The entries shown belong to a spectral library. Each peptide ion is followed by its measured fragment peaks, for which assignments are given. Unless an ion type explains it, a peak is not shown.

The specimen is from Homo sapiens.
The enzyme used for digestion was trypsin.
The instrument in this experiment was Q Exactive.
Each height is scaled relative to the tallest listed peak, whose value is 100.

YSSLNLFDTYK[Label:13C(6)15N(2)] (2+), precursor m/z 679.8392
120.081 [5%] [Imm-F] 136.076 [100%] [Imm-Y] 137.117 [6%] [y1-H2O] 155.128 [7%] [y1] 157.061 [1%] [internal SS-H2O] 173.129 [13%] [internal SL-CO] 175.072 [1%] [internal SS] 183.113 [2%] [internal SL-H2O]
200.140 [5%] [internal LN-CO] 201.123 [3%] [internal SL] 217.082 [2%] [internal DT] 223.108 [25%] [a2] 228.135 [7%] [internal LN] 233.092 [17%] [b2-H2O] 233.164 [1%] [internal LF-CO] 235.108 [1%] [internal FD-CO]
251.103 [8%] [b2] 261.160 [1%] [internal LF] 263.103 [2%] [internal FD] 297.156 [2%] [internal SLN-H2O] 300.181 [1%] [y2-H2O] 315.167 [3%] [internal SLN] 318.191 [8%] [y2] 320.125 [12%] [b3-H2O]
338.135 [2%] [b3] 346.140 [3%] [internal FDT-H2O] 364.150 [3%] [internal FDT] 375.204 [2%] [internal NLF] 376.188 [1%] [internal LFD] 419.238 [9%] [y3] 490.228 [1%] [internal NLFD] 516.256 [2%] [y4-H2O]
534.266 [7%] [y4] 794.416 [6%] [y6] 891.440 [2%] [y7-NH3] 908.461 [9%] [y7] 1021.543 [2%] [y8] 1108.581 [5%] [y9] 1195.603 [2%] [y10]
How sure: 99%

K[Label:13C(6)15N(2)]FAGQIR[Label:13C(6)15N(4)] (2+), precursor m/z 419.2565
84.045 [27%] [Imm-Q-NH3] 86.097 [41%] [Imm-L/I] 120.081 [100%] [Imm-F] 185.128 [29%] [y1] 284.185 [18%] [b2] 337.216 [13%] [b3-H2O] 412.243 [9%] [b4] 426.270 [33%] [y3]
537.305 [16%] [y5-NH3] 554.330 [84%] [y5]
How sure: 95%

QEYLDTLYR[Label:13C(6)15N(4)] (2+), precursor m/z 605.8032
84.044 [19%] [Imm-E-H2O] 86.096 [70%] [Imm-L/I] 101.071 [10%] [a1] 136.076 [100%] [Imm-Y] 185.127 [25%] [y1] 230.113 [10%] [a2] 240.098 [26%] [b2-H2O] 241.081 [6%] [b2-NH3]
258.109 [5%] [b2] 312.154 [4%] [internal LDT-H2O] 330.166 [13%] [internal LDT] 348.191 [8%] [y2] 403.162 [8%] [b3-H2O] 404.145 [5%] [b3-NH3] 461.275 [6%] [y3] 562.322 [31%] [y4]
596.796 [10%] [precursor-H2O++] 631.267 [4%] [b5-H2O] 677.348 [36%] [y5] 790.435 [15%] [y6] 953.497 [17%] [y7]
How sure: 99%